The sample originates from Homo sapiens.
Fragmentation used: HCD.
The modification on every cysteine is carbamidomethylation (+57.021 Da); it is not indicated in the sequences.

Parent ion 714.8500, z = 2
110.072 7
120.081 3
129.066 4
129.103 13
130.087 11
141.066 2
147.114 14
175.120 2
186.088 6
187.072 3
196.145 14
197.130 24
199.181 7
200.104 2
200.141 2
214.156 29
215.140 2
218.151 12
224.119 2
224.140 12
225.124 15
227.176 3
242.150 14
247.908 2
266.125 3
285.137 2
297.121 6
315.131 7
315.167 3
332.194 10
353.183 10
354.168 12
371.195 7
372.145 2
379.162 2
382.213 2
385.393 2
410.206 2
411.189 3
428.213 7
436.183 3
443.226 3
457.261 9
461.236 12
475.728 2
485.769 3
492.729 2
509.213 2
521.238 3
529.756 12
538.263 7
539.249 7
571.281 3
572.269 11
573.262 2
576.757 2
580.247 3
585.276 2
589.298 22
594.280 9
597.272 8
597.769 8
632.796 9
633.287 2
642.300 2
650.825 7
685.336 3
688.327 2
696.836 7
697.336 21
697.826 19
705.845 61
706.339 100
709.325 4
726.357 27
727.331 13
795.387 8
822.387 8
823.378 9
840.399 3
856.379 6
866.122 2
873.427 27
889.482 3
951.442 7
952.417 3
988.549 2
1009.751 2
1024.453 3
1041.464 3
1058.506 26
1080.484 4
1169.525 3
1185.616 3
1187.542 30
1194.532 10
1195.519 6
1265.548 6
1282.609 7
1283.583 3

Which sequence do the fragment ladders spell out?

The precursor ion at m/z 714.8500 carries charge 2+, so its neutral mass is 1427.685 Da.

The y ladder begins at 19.018 (water plus a proton) and is read from the C-terminus:
y1 147.114: +128.096 = K
y2 218.151: +71.037 = A
y3 332.194: +114.043 = N
y4 461.236: +129.042 = E
y5 589.298: +128.062 = Q
y6 726.357: +137.059 = H
y7 873.427: +147.070 = F
y9 1058.506: +185.079 = a gap consistent with A + N, or G + Q
y10 1187.542: +129.036 = E
Last y -> MH+ (whole peptide): 241.15 = a gap consistent with L/I + Q

b fragments, read from the N-terminus, starting with one proton (1.007):
b2 242.150: +241.143 = a gap consistent with L/I + Q
b3 371.195: +129.045 = E
b4 428.213: +57.018 = G
b 840.399: +412.186 = a gap that this step does not resolve

Joining the ladders at b 428.213 and y 873.427: 128.06 = Q

Combined: [241.143]EGQFHQENAK. These steps give only the mass of each gap.

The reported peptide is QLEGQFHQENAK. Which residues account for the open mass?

QL accounts for the 241.143 gap (calc. 241.143).
Calculated mass 1427.679 Da; observed 1427.685 Da.

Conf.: secure, 99%
Peak assignments: 706.34 -> p-NH3^2, 705.85 -> p-H2O^2, 1187.54 -> y10, 214.16 -> a2, 873.43 -> y7, 726.36 -> y6, 1058.51 -> y9, 589.30 -> y5, 225.12 -> b2-NH3, 242.15 -> b2, 147.11 -> y1, 129.10 -> y1-H2O, 354.17 -> b3-NH3, 224.14 -> b2-H2O, 218.15 -> y2, 529.76 -> y9^2, 461.24 -> y4, 572.27 -> y5-NH3, 130.09 -> y1-NH3, 332.19 -> y3, 1194.53 -> b10-NH3, 353.18 -> b3-H2O, 823.38 -> b7-NH3, 632.80 -> b11-H2O^2, 594.28 -> y10^2, 822.39 -> b7-H2O, 597.77 -> b10-NH3^2, 597.27 -> b10-H2O^2, 315.13 -> EGQ internal, 538.26 -> b5-H2O, 650.83 -> y11^2, 428.21 -> b4, 110.07 -> H immonium, 951.44 -> b8-NH3, 539.25 -> b5-NH3, 1282.61 -> y11-H2O, 371.20 -> b3, 186.09 -> GQ internal, 297.12 -> EGQ-H2O internal, 1265.55 -> b11-NH3, 1080.48 -> b9-NH3, 709.33 -> y6-NH3, 120.08 -> F immonium, 443.23 -> y4-H2O, 685.34 -> b6-H2O, 315.17 -> y3-NH3, 1169.53 -> y10-H2O, 266.13 -> HQ internal, 187.07 -> EG internal, 571.28 -> y5-H2O, 840.40 -> b7, 1041.46 -> y9-NH3, 521.24 -> y9-NH3^2, 411.19 -> b4-NH3, 285.14 -> FH internal, 200.14 -> y2-H2O, 633.29 -> b11-NH3^2, 585.28 -> y10-H2O^2, 642.30 -> y11-NH3^2, 509.21 -> HQEN internal, 410.21 -> b4-H2O, 475.73 -> b8-H2O^2, 492.73 -> y8-NH3^2